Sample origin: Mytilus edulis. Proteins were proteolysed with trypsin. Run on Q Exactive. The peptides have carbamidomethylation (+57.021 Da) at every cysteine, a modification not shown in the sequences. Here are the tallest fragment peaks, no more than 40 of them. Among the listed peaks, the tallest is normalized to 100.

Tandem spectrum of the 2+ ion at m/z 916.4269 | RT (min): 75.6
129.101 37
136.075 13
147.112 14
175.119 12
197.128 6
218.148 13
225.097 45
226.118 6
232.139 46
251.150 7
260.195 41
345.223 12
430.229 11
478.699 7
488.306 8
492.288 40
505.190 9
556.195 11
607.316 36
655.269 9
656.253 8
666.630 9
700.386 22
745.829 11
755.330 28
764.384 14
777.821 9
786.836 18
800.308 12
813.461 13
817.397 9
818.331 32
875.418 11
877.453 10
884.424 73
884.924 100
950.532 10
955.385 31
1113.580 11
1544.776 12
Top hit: HSSDEVYHIM[Oxidation]ELDLK
Confidence in the match: secure, 99%
Mods: oxidation on M10; Precursor error: -3.6 ppm; Matched intensity: 64%; Bonds covered: 9 of 14; Protein match: Failed axon connections homolog (MEDL_21447, A0A8S3RQK6); Species: Mytilus edulis
Labelled peaks:
884.924 → precursor-CH4SO 2+ isotope
884.424 → precursor-CH4SO 2+
225.097 → b2
260.195 → y2
129.101 → y1-H2O
818.331 → b7
955.385 → b8
700.386 → y6-CH4SO
786.836 → b13 2+
147.112 → y1
764.384 → y6
136.075 → immonium Y
800.308 → b7-H2O
556.195 → b5
430.229 → y7-H2O 2+
877.453 → y7
950.532 → y8-CH4SO
777.821 → b13-H2O 2+
655.269 → b6
505.190 → int M[Oxidation]ELD
488.306 → y4